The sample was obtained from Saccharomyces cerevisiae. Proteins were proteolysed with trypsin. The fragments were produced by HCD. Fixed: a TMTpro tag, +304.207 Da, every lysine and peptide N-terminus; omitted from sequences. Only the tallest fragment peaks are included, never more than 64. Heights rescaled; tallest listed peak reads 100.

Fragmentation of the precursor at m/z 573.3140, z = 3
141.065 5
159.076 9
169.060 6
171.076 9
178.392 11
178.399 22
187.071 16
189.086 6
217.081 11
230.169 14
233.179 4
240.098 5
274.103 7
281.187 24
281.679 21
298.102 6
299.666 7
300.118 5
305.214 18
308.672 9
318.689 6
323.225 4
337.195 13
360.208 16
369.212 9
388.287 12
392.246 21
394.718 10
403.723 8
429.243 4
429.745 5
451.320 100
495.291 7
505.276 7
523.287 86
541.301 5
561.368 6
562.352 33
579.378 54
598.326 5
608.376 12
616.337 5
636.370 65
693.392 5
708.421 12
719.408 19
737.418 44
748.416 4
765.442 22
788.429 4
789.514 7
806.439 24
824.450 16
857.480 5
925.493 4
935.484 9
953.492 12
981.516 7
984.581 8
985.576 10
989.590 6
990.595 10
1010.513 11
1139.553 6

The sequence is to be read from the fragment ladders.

The precursor has m/z 573.3140 and charge 3+, which gives a neutral mass of 1716.920 Da.

The y series goes from the C-terminus, and its starting value is water plus a proton (19.018):
y1 451.320: +432.302 = K(+304.21)
y2 579.378: +128.058 = Q
y3 708.421: +129.043 = E
y4 765.442: +57.021 = G
y6 981.516: +216.074 = a mass that would fit C + L/I, or D + T, or E + S
From: last y ion; to: whole peptide (MH+); difference: 736.41 = residues not identified by this step

b series | from N-terminus | start H+ (1.007):
b1 392.246: +391.239 = S with the terminal +304.21
b2 523.287: +131.041 = M
b3 636.370: +113.083 = L/I
b4 737.418: +101.048 = T
b5 824.450: +87.032 = S
b6 953.492: +129.042 = E
b7 1010.513: +57.021 = G
b8 1139.553: +129.040 = E
The whole peptide (MH+ - H2O) lies 560.36 above the last b ion, matching a mass that would fit K(+304.21) + Q

The matched peptide is SMITSEGEQK, calculated mass 1716.921 Da. Note that the steps do not separate L from I.

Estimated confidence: 0.99
Ions assigned: 451.320 y1; 579.378 y2; 708.421 y3; 765.442 y4; 981.516 y6; 598.326 y8 2+; 392.246 b1; 523.287 b2; 636.370 b3; 737.418 b4; 824.450 b5; 953.492 b6; 1010.513 b7; 1139.553 b8; 561.368 y2-H2O; 562.352 y2-NH3; 281.679 y2-NH3 2+; 748.416 y4-NH3; 505.276 b2-H2O; 719.408 b4-H2O; 806.439 b5-H2O; 935.484 b6-H2O; 495.291 a2; 608.376 a3; 925.493 a6; 159.076 int. EG-CO; 169.060 int. EG-H2O; 171.076 int. TS-H2O; 187.071 int. EG; 189.086 int. TS; 217.081 int. SE; 274.103 int. SEG; 305.214 tag ion